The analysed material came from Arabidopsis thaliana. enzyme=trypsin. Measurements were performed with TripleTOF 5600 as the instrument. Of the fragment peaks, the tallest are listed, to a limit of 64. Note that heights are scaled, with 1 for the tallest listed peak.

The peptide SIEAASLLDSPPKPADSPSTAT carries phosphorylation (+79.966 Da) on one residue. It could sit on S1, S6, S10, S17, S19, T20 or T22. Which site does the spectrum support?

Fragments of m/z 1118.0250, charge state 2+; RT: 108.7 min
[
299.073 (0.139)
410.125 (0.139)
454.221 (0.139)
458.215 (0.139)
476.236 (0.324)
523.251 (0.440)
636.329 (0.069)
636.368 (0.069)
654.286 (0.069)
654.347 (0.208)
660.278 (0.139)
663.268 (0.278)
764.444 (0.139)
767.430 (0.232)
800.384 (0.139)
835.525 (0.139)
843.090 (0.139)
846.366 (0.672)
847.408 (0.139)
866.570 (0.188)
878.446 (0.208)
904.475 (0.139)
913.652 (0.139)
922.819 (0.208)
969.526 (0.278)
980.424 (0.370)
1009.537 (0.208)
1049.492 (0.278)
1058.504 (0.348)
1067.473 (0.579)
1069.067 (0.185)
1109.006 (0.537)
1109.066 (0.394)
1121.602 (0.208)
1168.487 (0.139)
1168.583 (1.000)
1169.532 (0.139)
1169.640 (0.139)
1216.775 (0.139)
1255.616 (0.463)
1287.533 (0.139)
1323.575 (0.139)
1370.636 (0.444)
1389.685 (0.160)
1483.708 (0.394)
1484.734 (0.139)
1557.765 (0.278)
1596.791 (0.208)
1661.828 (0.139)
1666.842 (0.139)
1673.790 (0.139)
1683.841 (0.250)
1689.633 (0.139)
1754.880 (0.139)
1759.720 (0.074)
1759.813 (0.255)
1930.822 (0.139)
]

b3 at 410.125, y17 at 1683.841 and y18 at 1754.880 can be matched with the modification on S1, but not with it on S6. It is S1, and not S10, that fits y13 at 1255.616, y14 at 1370.636 and y15 at 1483.708. The fragment evidence, b10 at 1067.473, y12 at 1168.583 and y13 at 1255.616, agrees with S1 but not with S17. It is on S1, making the peptide S(ph)IEAASLLDSPPKPADSPSTAT.

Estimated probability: 0.99
Peaks accounted for:
1168.583 y12
1067.473 b10
1109.006 prec-H2O²⁺
1255.616 y13
1370.636 y14
1483.708 y15
980.424 b9
1058.504 b21²⁺
476.236 y5
1049.492 b21-H2O²⁺
1557.765 b15
1759.813 b17
1683.841 y17
767.430 b8-H3PO4
654.347 b7-H3PO4
1596.791 y16
1389.685 b13
410.125 b3
454.221 b5-H3PO4
660.278 y7-H2O
847.408 b8-H2O
904.475 y19-H2O²⁺
1661.828 b17-H3PO4
1666.842 y17-NH3
1754.880 y18